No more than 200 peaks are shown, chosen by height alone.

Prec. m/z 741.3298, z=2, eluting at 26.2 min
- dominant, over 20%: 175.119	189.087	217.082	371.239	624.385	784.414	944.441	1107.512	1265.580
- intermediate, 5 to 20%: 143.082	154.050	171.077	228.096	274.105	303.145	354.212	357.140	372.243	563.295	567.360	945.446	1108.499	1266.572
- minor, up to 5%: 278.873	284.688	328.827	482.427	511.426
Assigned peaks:
371.24: y3
944.44: y8
217.08: b2
175.12: y1
189.09: a2
624.39: y6
1107.51: y9
784.41: y7
1265.58: y11
945.45: y8 iso1
354.21: y3-NH3
372.24: y3 iso1
1266.57: y11 iso1
274.11: b3
567.36: y5
357.14: b4-H2O
Candidates, best first:
  SEGTYC(cam)C(cam)GPVPVR (confident, 99%)
Mods: carbamidomethylation on C6 and carbamidomethylation on C7
Cleavages seen: 9 of 12
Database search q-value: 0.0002

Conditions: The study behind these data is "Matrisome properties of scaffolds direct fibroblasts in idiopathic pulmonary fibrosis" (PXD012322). Origin (species): Homo sapiens. Sample conditions: clinical group: healthy. The sample was digested using trypsin. MS instrument: Q Exactive | fragmentation: HCD.